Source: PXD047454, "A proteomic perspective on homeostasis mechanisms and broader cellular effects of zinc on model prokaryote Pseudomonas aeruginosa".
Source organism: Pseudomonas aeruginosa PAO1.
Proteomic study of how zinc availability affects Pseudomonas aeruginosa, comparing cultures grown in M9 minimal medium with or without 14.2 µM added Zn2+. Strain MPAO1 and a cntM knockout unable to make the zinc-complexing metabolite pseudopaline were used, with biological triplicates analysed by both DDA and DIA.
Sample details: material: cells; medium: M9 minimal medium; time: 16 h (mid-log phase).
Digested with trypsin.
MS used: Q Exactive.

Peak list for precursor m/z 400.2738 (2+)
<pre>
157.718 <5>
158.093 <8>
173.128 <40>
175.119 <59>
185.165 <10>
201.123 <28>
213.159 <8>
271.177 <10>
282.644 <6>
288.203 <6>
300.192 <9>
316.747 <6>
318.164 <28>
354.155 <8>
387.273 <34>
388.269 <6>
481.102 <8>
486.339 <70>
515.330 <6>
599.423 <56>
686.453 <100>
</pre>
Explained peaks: y1 +R (175.119), y2 +L (288.203), y3 +V (387.273), y4 +V (486.339), y5 +I (599.423), y6 +S (686.453), b2 +IS (201.123), y1-NH3 (158.093), y2-NH3 (271.177), a2 (173.128), int. IV-CO (185.165), int. IV (213.159), int. SIV (300.192)
Best match: ISIVVLR
How sure: firm, 99%
Lower-ranked matches: n/a
Modified residues: none
Mass error: +0.4 ppm